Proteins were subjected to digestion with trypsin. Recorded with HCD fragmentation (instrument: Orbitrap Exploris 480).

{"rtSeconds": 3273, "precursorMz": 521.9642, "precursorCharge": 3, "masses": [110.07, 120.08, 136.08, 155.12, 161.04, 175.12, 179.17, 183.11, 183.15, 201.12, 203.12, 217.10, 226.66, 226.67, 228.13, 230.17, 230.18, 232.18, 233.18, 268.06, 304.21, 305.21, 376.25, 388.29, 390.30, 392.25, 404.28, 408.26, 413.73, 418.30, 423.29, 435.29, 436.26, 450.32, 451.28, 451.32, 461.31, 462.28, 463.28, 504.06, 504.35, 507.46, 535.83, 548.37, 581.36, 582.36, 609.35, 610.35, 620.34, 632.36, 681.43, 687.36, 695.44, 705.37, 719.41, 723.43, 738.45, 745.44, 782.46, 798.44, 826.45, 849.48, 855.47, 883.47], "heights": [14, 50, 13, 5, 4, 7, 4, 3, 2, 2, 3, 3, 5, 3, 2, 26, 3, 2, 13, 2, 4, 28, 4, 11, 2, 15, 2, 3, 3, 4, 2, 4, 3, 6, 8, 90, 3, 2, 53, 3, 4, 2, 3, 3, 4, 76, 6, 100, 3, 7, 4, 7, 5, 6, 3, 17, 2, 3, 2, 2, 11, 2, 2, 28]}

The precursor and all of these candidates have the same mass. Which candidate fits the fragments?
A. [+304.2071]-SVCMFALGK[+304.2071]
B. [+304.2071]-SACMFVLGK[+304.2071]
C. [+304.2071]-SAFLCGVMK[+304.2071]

C = [+304.2071]-SAFLCGVMK[+304.2071].

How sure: confident
Marked peaks: y_1 = 451.32, y_2 = 582.36, y_3 = 681.43, y_4 = 738.45, b_1 = 392.25, b_2 = 463.28, b_3 = 610.35, b_4 = 723.43, b_5 = 826.45, b_6 = 883.47, a_2 = 435.29, a_4 = 695.44, a_6 = 855.47, int CG = 161.04, int LC = 217.10, Imm-F = 120.08, tag ion = 305.21